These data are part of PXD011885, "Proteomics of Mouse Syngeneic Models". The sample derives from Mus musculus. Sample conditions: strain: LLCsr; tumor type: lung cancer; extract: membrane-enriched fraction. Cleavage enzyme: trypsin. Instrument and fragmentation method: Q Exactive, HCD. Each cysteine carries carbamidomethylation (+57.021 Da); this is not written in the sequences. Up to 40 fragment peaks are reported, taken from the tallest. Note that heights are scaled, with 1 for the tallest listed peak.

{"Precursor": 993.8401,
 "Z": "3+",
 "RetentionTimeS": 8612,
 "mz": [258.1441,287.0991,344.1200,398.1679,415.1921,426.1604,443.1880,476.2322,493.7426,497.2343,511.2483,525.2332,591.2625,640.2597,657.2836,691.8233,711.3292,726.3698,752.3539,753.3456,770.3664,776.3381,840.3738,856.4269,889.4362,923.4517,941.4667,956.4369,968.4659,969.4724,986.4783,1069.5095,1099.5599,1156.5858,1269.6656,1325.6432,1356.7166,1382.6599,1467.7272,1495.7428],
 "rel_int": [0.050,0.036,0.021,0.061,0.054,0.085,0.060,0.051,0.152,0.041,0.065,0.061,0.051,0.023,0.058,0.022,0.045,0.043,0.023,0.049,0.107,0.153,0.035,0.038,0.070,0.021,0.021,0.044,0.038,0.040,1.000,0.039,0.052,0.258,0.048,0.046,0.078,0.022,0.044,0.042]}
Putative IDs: {"NGDGVVDIGELQQGLQSLGIPLGQDAEEK": "99%"}
Elemental formula: C126H207N35O48 | Calculated monoisotopic mass: 2978.4833 Da | Share of listed intensity explained: 90% | Cleavages seen: 19 of 28 | Protein: Mitochondrial adenyl nucleotide antiporter SLC25A24 (Slc25a24, Q8BMD8) | Neutral mass: 2978.498 Da | Order not fixed by the main ion series: N1-D3, V6-D7, G9-E10, G23-Q24, A26-K29
Peaks accounted for: [(476.2322, "y4"), (591.2625, "y5"), (776.3381, "y7"), (889.4362, "y8"), (986.4783, "y9"), (493.7426, "y9 2+"), (1099.5599, "y10"), (1156.5858, "y11"), (1269.6656, "y12"), (1356.7166, "y13"), (287.0991, "b3"), (344.1200, "b4"), (443.1880, "b5"), (657.2836, "b7"), (770.3664, "b8"), (956.4369, "b10"), (1069.5095, "b11"), (1325.6432, "b13"), (1382.6599, "b14"), (1495.7428, "b15"), (258.1441, "y2-H2O"), (968.4659, "y9-H2O"), (1467.7272, "y14-NH3"), (426.1604, "b5-NH3"), (525.2332, "b6-NH3"), (640.2597, "b7-NH3"), (752.3539, "b8-H2O"), (753.3456, "b8-NH3"), (415.1921, "a5"), (511.2483, "internal PLGQD"), (969.4724, "y9-H2O isotope")]